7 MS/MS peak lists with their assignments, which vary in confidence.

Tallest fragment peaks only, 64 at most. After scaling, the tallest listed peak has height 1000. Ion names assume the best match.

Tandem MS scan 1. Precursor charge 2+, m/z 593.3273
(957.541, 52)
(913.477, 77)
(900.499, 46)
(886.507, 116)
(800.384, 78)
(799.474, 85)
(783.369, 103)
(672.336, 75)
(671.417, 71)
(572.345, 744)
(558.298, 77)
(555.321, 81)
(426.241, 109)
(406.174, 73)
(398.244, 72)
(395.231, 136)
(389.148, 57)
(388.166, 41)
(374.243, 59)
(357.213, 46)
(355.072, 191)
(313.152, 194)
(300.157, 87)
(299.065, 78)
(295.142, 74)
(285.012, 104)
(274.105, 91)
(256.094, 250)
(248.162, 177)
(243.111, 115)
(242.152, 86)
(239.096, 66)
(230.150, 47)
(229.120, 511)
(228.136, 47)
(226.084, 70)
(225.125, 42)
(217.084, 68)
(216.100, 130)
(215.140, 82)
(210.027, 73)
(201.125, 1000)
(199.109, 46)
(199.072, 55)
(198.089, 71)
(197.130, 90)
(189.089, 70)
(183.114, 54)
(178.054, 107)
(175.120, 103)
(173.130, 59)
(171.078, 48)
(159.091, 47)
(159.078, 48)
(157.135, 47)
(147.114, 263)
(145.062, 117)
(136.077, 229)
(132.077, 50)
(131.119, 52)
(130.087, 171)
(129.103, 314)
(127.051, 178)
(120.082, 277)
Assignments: y1 +K = 147.114 | y3 +NL = 374.243 | y5 +PT = 572.345 | y6 +V = 671.417 | y8 +GA = 799.474 | y9 +S = 886.507 | y10 +A = 957.541 | b2 +DL = 229.120 | b3 +A = 300.157 | y1-H2O = 129.103 | y1-NH3 = 130.087 | y3-NH3 = 357.213 | y5-NH3 = 555.321 | a2 = 201.125 | ASG-H2O internal = 198.089 | ASG internal = 216.100 | GAV internal = 228.136 | PTN-H2O internal = 295.142 | PTN internal = 313.152 | PTNL internal = 426.241
Best hit: DLASGAVPTNLK
Assignment confidence: 0.99
Precursor error: -0.0 ppm
Precursor neutral mass: 1184.640 Da
Residues the ladder does not order: D1-L2, G5-A6, P8-T9, N10-L11

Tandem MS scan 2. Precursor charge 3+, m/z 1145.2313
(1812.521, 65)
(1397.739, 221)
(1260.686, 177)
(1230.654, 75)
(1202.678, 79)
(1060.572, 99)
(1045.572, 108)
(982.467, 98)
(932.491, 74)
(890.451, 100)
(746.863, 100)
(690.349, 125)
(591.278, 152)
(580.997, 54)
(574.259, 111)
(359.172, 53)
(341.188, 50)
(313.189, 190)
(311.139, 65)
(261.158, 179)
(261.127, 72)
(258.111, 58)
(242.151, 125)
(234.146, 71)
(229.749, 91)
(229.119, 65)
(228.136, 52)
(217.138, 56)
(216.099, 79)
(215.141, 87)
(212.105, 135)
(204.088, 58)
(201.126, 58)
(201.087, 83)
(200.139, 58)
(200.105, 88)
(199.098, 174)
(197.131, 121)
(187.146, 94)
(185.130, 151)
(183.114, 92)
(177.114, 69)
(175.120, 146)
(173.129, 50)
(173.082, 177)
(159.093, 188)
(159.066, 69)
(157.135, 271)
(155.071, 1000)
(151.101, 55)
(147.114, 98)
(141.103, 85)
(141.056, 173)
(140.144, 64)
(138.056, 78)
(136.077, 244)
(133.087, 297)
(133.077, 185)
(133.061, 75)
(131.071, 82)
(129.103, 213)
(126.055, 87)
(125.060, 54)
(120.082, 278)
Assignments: y1 +K = 147.114 | y2 +S = 234.146 | y5 +NNE = 591.278 | y6 +V = 690.349 | y10 = 1060.572 | y12 +SL = 1260.686 | y13 +H = 1397.739 | b2 +AL = 185.130 | b3 +Q = 313.189 | y1-H2O = 129.103 | y5-NH3 = 574.259 | a2 = 157.135 | immonium Y = 136.077
Best hit: ALQAEEMEQADYEITLSLHSLGLSLVNNESK isolated at M+1
Assignment confidence: 0.85
Precursor neutral mass: 3432.672 Da (M+1 peak)
Residues the ladder does not order: A1-L2, A4-L18, S20-L21, G22-L25, N27-E29

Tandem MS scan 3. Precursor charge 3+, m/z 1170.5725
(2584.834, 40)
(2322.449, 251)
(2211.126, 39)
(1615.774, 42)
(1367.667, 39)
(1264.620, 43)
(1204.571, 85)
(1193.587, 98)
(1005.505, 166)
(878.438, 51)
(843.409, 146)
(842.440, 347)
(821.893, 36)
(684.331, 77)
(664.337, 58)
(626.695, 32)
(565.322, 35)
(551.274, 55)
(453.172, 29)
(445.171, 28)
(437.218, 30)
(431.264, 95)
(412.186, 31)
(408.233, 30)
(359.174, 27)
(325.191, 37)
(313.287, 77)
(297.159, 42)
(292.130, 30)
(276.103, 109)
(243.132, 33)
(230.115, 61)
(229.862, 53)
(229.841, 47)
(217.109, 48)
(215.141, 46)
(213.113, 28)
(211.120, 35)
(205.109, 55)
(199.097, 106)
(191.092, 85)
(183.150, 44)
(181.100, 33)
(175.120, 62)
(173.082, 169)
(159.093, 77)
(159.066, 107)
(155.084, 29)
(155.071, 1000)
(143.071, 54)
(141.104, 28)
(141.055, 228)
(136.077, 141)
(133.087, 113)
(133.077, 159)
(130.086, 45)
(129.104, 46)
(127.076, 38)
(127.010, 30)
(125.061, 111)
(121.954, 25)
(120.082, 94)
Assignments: y4 = 431.264 | y8 = 842.440 | y9 +Y = 1005.505 | y11 +ST = 1193.587 | y12 +A = 1264.620 | b11 = 1204.571 | b12 +Y = 1367.667 | b12^2 = 684.331 | b14^2 +QF = 821.893 | b15^2 +L = 878.438 | y1-H2O = 129.104 | y1-NH3 = 130.086 | b2-NH3 = 211.120 | PAQ internal = 297.159 | PAQN(+0.98) internal = 412.186 | immonium F = 120.082 | immonium Y = 136.077
Best hit: ARPGMVSTFEQYQFLYDVIASTYPAQN(+0.98)GQVK
Assignment confidence: 0.90
Precursor error: -0.5 ppm
Precursor neutral mass: 3508.696 Da
Residues the ladder does not order: A1-Q11, Q13-F14, Y16-I19, S21-T22, P24-N27, G28-K31

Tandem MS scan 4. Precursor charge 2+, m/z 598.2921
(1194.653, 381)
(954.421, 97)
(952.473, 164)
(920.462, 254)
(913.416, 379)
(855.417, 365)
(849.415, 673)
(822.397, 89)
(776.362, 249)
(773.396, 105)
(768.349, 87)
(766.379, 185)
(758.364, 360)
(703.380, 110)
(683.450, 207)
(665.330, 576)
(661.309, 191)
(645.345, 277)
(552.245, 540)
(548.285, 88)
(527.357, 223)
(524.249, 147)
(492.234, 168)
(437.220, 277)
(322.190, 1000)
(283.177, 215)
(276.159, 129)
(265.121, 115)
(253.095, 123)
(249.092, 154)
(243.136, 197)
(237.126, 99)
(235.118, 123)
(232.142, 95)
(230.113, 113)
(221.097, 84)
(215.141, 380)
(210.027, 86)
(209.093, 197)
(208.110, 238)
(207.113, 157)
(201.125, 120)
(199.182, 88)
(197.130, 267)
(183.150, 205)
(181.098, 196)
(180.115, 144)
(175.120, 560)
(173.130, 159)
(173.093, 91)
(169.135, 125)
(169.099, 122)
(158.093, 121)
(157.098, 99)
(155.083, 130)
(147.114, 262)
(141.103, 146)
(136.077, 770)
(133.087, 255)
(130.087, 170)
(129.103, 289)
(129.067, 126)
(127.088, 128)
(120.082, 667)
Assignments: y1 +R = 175.120 | y6 = 773.396 | y7 +F = 920.462 | y1-NH3 = 158.093 | b5-H2O = 661.309 | immonium F = 120.082
Best hit: QFFQQENVR
Assignment confidence: 0.30
Precursor neutral mass: 1194.570 Da

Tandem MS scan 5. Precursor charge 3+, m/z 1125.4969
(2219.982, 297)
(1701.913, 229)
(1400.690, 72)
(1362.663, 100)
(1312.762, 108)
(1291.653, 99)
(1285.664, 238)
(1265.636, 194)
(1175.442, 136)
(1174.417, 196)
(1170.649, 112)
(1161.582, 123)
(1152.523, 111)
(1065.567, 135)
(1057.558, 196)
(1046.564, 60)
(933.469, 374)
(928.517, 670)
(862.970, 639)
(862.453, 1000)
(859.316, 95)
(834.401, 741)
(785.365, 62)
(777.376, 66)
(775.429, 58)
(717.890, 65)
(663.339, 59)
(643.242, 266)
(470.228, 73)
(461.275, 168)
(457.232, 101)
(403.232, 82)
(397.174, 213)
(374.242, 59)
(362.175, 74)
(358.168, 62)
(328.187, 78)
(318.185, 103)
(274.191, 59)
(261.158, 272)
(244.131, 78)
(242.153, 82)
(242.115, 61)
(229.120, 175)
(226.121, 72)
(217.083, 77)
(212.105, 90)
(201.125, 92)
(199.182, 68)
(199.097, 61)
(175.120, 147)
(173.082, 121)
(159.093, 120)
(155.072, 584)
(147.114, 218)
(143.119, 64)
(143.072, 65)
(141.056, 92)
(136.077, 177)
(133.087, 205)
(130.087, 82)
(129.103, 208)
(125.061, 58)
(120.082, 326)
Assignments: y1 +K = 147.114 | y2 +N = 261.158 | y3 +L = 374.242 | y4 +S = 461.275 | y6 +SD = 663.339 | y7 +N = 777.376 | y8 +G = 834.401 | y9 +V = 933.469 | y10 +L = 1046.564 | y11 +D = 1161.582 | y21 = 2219.982 | b2 +LD = 229.120 | b4 +LD = 457.232 | b11 = 1152.523 | y1-H2O = 129.103 | y1-NH3 = 130.087 | y2-NH3 = 244.131 | a2 = 201.125 | DLV internal = 328.187 | DPPS internal = 397.174 | PPSDMD internal = 643.242 | immonium F = 120.082
Best hit: LDLDSSTASFDPPSDMDSEAEDLVGNSDSLNK isolated at M+3
Assignment confidence: 0.90
Precursor neutral mass: 3373.469 Da (M+3 peak)
Residues the ladder does not order: L1-D2, L3-D4, S5-D11, P12-E21, S27-D28

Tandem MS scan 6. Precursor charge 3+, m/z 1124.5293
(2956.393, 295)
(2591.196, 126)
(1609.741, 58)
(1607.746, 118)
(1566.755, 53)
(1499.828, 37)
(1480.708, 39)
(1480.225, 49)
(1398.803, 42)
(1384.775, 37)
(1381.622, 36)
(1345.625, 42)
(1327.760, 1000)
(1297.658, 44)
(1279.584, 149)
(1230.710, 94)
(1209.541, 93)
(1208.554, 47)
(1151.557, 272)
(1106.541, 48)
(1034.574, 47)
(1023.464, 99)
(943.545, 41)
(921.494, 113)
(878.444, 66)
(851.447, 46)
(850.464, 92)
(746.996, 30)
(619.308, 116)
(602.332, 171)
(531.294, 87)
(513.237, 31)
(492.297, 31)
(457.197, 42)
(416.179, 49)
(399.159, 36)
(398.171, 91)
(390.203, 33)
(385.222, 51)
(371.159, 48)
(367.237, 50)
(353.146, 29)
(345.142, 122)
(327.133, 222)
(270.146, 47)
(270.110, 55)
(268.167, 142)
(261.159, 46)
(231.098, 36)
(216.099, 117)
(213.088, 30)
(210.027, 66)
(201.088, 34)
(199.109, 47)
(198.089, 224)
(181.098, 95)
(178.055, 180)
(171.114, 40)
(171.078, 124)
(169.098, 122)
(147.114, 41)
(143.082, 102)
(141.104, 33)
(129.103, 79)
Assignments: y1 +K = 147.114 | y3 +GG = 261.159 | y4 +E = 390.203 | y6 +TQ = 619.308 | y10 = 1023.464 | y12 +GQ = 1208.554 | y13 +A = 1279.584 | b4 = 492.297 | b10 = 1151.557 | b14 = 1607.746 | y1-H2O = 129.103
Best hit: LLQHPSIC(+57.02)SDPTEEPTALTAGQSTSETQEGGK isolated at M+2
Assignment confidence: 0.90
Precursor neutral mass: 3370.566 Da (M+2 peak)
Residues the ladder does not order: L1-H4, P5-D10, P11-E14, P15-T19, G21-Q22, S23-E26, T27-Q28

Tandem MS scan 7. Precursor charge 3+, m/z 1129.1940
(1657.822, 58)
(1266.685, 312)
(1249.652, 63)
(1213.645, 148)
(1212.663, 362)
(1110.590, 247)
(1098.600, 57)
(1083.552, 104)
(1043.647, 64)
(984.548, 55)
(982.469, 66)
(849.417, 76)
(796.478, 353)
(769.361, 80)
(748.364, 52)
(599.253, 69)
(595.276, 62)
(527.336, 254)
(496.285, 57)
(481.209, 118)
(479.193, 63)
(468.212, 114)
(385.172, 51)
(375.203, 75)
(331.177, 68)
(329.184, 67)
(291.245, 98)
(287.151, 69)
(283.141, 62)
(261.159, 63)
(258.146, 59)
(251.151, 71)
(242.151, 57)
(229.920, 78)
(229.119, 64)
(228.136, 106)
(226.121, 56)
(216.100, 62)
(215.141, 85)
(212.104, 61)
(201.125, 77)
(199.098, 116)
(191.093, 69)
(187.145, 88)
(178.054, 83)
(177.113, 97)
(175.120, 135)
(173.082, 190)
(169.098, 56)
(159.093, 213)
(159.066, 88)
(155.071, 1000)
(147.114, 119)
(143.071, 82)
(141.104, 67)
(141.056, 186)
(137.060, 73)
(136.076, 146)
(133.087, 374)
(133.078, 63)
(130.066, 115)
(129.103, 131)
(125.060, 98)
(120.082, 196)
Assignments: y1 +R = 175.120 | y5 = 527.336 | y8 +PTA = 796.478 | y10 +ST = 984.548 | y11 +N = 1098.600 | y13 +PA = 1266.685 | y16 +FDE = 1657.822 | y13-NH3 = 1249.652 | APG internal = 226.121 | PAN internal = 283.141 | PPVEGD internal = 595.276 | immonium F = 120.082 | immonium W = 159.093
Best hit: EAPPVEGDSEGAMWTAVFDEPANSTPTAPGVVR isolated at M+1
Assignment confidence: 0.60
Precursor neutral mass: 3384.560 Da (M+1 peak)

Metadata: This one is from Homo sapiens. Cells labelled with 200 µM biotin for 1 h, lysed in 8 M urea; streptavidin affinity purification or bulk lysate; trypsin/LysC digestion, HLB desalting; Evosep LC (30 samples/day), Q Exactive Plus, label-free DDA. Protein cleavage by trypsin. Fragments with a clear isotope pattern were recalculated as singly charged ions.